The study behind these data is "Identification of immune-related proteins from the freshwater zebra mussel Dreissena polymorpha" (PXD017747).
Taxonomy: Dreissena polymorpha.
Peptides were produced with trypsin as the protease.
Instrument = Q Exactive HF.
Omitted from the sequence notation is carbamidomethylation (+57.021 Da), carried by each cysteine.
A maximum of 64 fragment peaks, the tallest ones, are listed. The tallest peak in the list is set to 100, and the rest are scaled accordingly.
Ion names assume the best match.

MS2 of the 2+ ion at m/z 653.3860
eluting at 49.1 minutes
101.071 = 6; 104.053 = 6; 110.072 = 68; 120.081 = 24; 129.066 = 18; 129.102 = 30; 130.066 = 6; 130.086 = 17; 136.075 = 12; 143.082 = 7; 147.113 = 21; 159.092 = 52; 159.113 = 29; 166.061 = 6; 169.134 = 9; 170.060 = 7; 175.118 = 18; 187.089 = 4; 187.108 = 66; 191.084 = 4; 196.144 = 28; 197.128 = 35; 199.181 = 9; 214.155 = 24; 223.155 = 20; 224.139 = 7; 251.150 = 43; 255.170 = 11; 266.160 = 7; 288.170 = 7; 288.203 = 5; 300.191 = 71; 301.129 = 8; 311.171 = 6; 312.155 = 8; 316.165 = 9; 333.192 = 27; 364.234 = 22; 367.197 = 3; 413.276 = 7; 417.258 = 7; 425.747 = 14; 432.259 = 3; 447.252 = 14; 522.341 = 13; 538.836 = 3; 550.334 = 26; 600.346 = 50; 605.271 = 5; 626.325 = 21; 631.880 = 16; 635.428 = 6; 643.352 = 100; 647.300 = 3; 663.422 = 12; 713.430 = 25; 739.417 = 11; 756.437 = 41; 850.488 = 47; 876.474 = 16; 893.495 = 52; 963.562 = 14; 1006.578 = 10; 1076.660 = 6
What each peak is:
* 175.12 = y1 +R
* 417.26 = y3 +K[Carbamyl]A
* 643.35 = y5 +PE
* 756.44 = y6 +L
* 893.50 = y7 +H
* 447.25 = y7 2+
* 1006.58 = y8 +I
* 187.11 = b2 +SV
* 300.19 = b3 +L
* 413.28 = b4 +I
* 550.33 = b5 +H
* 663.42 = b6 +L
* 626.33 = y5-NH3
* 876.47 = y7-NH3
* 159.11 = a2
* 522.34 = a5
* 635.43 = a6
* 223.16 = int(IH-CO)
* 251.15 = int(IH)
* 364.23 = int(LIH)
* 110.07 = imm(H)
Call: SVLIHLPEK[Carbamyl]AR
Estimated confidence: 90%
Other contenders: n/a
Monoisotopic mass: 1304.7565 Da; Mass error: +0.7 ppm; Intensity explained: 51%; Cleavages seen: 7 of 10; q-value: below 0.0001; From protein: Reelin (DPMN_004902, A0A9D4RW06); Position in protein: 296-306; Protein's organism: Dreissena polymorpha